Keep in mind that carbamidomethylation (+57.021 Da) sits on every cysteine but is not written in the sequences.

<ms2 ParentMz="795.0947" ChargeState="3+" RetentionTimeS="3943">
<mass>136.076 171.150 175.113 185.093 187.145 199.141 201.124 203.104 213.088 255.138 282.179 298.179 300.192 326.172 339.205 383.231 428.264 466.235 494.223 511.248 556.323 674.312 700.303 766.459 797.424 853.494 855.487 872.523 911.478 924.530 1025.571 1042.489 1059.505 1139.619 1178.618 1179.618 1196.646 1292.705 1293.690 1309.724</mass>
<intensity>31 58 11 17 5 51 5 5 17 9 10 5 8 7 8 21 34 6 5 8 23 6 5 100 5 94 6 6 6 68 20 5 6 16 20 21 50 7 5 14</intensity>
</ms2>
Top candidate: VVTTPDIANYLGNTASPLQGPVR
Match probability: 99%
Mods: none; Formula: C105H171N29O34; Precursor error: +3.3 ppm; Bond coverage: 12 of 22; Protein's organism: Brucella abortus
Explained peaks: 136.08 [immonium Y]; 171.15 [a2]; 185.09 [SP internal]; 199.14 [b2]; 201.12 [VT internal]; 203.10 [TT internal]; 213.09 [PD internal]; 282.18 [b3-H2O]; 298.18 [SPL internal]; 300.19 [b3]; 326.17 [PDI internal]; 339.21 [PLQ internal]; 383.23 [b4-H2O]; 428.26 [y4]; 556.32 [y5]; 674.31 [PDIANY internal]; 766.46 [y7]; 853.49 [y8]; 911.48 [b9]; 924.53 [y9]; 1025.57 [y10]; 1139.62 [y11]; 1178.62 [y12-H2O]; 1179.62 [y12-NH3]; 1196.65 [y12]; 1292.71 [y13-NH3]; 1309.72 [y13]

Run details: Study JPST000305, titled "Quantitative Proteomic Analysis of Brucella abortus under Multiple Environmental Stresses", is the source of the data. The sample was sourced from Brucella abortus. The sample: strain: 104-M; material: cells. Proteins were subjected to digestion with trypsin. Instrument for these spectra: Q Exactive.